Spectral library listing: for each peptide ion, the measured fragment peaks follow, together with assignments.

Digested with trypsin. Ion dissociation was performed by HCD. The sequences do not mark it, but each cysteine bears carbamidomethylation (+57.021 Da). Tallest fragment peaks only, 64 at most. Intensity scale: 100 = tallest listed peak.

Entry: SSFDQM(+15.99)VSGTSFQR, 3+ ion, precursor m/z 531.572
101.0714 6 Q immonium
102.0553 12
110.0716 20
112.0873 5 R-NH3 immonium
116.0708 5
120.0810 100 F immonium
127.0867 4
129.0661 20
129.1024 28
130.0653 10
130.0863 5
136.0758 20
138.0551 21
143.1179 10
147.0765 30 a2
155.0815 6
158.0919 9 y1-NH3
159.1127 17
169.0972 6
173.1284 14
175.0716 22 b2
175.1192 86 y1
183.1490 15
201.1233 5
207.1134 17 int(SF-CO)
235.1074 11 int(SF)
244.0925 13 int(DQ)
245.0766 4
259.0745 5
263.1025 9 int(FD)
276.1022 5 int(QM(+15.99))
286.1507 10 y2-NH3
303.1769 10 y2
304.1296 5 b3-H2O
328.1975 4
329.1813 6
343.2086 15
345.2240 27
391.1609 11 int(FDQ)
410.7425 5
416.2610 5
450.2460 17 y3
454.1928 5
472.2868 5
514.2604 18
537.2794 30 y4
538.1958 10 int(FDQM(+15.99))
565.2253 12 b5
586.2570 5
628.3436 5
638.3256 15 y5
675.3559 28
677.3402 11 y6-H2O
695.3475 55 y6
712.2609 10 b6
731.4025 6
762.4384 5
764.3694 29 y7-H2O
771.3392 6
782.3790 71 y7
820.4801 10
846.4295 15
863.4376 5 y8-H2O
881.4458 14 y8
Match probability: 99%

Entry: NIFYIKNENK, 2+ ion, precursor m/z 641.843
101.0715 7
110.0716 13
120.0810 43 F immonium
129.1025 44 y1-H2O
130.0865 18 y1-NH3
136.0759 13 Y immonium
138.0550 5
141.1023 6
147.1130 35 y1
155.1180 16
173.1286 10
175.1190 15
183.1130 17
187.1443 24
200.1395 100 a2
201.1235 13
207.1132 5
214.3122 23
214.3253 12
214.3348 9
215.1393 11
217.0975 17
228.1346 35 b2
244.0934 5
246.1814 30
261.1560 8 y2
267.1494 27
283.1439 12
288.1342 12
295.1443 38
311.1376 16
329.2187 7
330.1813 6
347.2291 43
352.1657 9
372.1884 7 y3-H2O
375.2039 20 b3
378.1816 60
396.1918 51
449.2553 12
477.2505 14
487.2169 6 y4-NH3
494.2976 8
504.2410 19 y4
528.2797 8 y8(2+)
538.2650 5 b4
538.7629 7
539.2631 7
615.3120 6 y5-NH3
623.3553 12
632.3362 19 y5
728.3952 6 y6-NH3
732.4088 6
743.8661 6
745.4200 14 y6
847.4382 6
908.4847 22 y7
1001.5063 6
1003.5107 7
1038.5288 5 y8-NH3
1055.5537 25 y8
1058.4950 5
1067.5121 6
1095.4277 6
Match probability: 99%

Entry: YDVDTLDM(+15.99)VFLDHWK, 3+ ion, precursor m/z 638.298
102.0554 3
110.0716 5 H immonium
119.0495 5
120.0810 15 F immonium
123.0804 3
129.1024 5 y1-H2O
130.0655 3
136.0759 100 Y immonium
147.1129 3 y1
159.0917 4 W immonium
172.0603 4
173.1285 3
187.1077 14 int(DV-CO)
187.1440 11 int(TL-CO)
189.0868 3 int(DT-CO)
201.1234 3
207.1126 6
215.1029 9 int(DV)
215.1402 3 int(TL)
217.0818 10 int(DT)
233.0925 23
235.1074 5
251.1026 27 a2
263.0695 6 int(DM(+15.99))
279.0975 30 b2
298.1387 4
303.6526 5
312.1548 3
313.1579 3
324.1443 4 int(HW)
333.1920 11 y2
341.5330 3
445.1950 3 int(DTLD)
470.2516 18 y3
585.2773 10 y4
620.3805 3
698.3587 4 y5
755.5362 14
767.3657 4
845.4352 22 y6
944.4926 5 y7
1027.5487 5
1142.5602 4 y9-CH4SO
1206.5679 4 y9
Match probability: 99%